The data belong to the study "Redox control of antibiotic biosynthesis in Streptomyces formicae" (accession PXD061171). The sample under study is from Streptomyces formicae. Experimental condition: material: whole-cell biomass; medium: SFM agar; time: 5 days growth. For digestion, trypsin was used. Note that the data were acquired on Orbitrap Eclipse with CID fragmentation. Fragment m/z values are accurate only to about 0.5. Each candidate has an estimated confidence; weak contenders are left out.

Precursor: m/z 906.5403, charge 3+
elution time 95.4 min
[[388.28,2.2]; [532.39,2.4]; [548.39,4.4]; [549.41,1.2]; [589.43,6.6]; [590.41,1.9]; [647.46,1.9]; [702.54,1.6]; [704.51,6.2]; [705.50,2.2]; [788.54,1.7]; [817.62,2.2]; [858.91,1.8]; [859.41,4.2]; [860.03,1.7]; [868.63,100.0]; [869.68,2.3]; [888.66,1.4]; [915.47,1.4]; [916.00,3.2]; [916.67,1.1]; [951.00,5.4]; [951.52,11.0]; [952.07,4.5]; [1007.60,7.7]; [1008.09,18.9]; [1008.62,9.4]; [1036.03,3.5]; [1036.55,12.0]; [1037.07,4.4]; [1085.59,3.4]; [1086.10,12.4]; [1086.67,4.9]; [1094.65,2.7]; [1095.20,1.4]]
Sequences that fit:
- [+304.2071]-RVVTLTQEDLDAALALGVK[+304.2071]P (prob. 90%)
PTMs: a TMTpro tag on the N-terminus and a TMTpro tag on K19; Chemical formula: C109[13C]14H211N27[15N]4O36; Calculated mass: 2716.5984 Da; Precursor error: +0.2 ppm; Source protein: Iron(III) dicitrate transport system, periplasmic iron-binding protein FecB (KY5_3421, A0A291Q9R6); Location: 72-91; Species: Streptomyces formicae; Termini: one end was not made by the enzyme; Residues whose order the peaks leave open: R1-A15
Annotation: 532.39 a2, 548.39 y2, 549.41 y2 13C, 704.51 y4, 705.50 y4 13C, 817.62 y5, 868.63 b19+++, 951.52 b15++, 1007.60 b16++, 1036.55 b17++, 1086.10 b18++